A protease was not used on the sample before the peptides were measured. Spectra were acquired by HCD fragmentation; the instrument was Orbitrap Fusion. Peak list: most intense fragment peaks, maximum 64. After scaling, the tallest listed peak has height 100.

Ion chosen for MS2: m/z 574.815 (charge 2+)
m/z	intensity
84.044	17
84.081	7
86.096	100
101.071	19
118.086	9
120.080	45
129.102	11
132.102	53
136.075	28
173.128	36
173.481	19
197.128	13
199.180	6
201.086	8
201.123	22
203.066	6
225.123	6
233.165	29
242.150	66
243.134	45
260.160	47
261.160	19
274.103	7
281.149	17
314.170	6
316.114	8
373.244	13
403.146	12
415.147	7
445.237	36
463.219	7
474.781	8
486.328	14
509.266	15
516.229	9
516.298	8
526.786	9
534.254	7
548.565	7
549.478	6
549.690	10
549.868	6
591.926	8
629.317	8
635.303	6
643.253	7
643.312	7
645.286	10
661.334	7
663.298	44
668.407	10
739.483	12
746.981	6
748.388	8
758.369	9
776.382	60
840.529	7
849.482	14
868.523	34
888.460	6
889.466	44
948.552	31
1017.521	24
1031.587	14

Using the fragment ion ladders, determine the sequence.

At charge 2+, a precursor m/z of 574.815 gives a neutral mass of 1147.615 Da.

Reading from the C-terminal end, the y series starts at water plus a proton (19.018):
y1 132.102: +113.084 = L/I
y2 260.160: +128.058 = Q
y3 373.244: +113.084 = L/I
y4 486.328: +113.084 = L/I
y(n) 888.460: +402.132 = unidentified residues
Going from the last y ion to the whole peptide (MH+): 260.16 = a gap consistent with F + L/I

In the b series, reading runs from the N-terminus and begins at a proton (1.007):
b2 261.160: +260.153 = a gap consistent with F + L/I
b4 463.219: +202.059 = a gap consistent with A + M, or C + V, or D + S
b5 534.254: +71.035 = A
b6 663.298: +129.044 = E
b7 776.382: +113.084 = L/I
b8 889.466: +113.084 = L/I
b9 1017.521: +128.055 = Q
Step from the last b ion to MH+ less water: 113.09 = L/I

Partial sequence: [gap 260.153][gap 202.059]AELLQL. I and L are not distinguished.

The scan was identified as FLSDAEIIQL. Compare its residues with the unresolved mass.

260.153 Da is FL, whose residues add up to 260.152.
202.059 Da is SD, whose residues add up to 202.059.
The peptide's calculated mass is 1147.612 Da.

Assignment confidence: near certain, 99%
Matched peaks: 84.04 (immonium E-H2O), 86.10 (immonium L/I), 101.07 (immonium Q), 120.08 (immonium F), 132.10 (y1+), 173.13 (int(LS-CO)), 201.09 (int(AE)), 201.12 (int(LS)), 203.07 (int(SD)), 233.17 (a2+), 242.15 (y2-H2O+), 243.13 (y2-NH3+), 260.16 (y2+), 261.16 (b2+), 274.10 (int(SDA)), 314.17 (int(AEI)), 316.11 (int(DAE)), 373.24 (y3+), 403.15 (int(SDAE)), 463.22 (b4+), 486.33 (y4+), 534.25 (b5+), 635.30 (a6+), 645.29 (b6-H2O+), 663.30 (b6+), 748.39 (a7+), 758.37 (b7-H2O+), 776.38 (b7+), 888.46 (y8+), 889.47 (b8+), 1017.52 (b9+)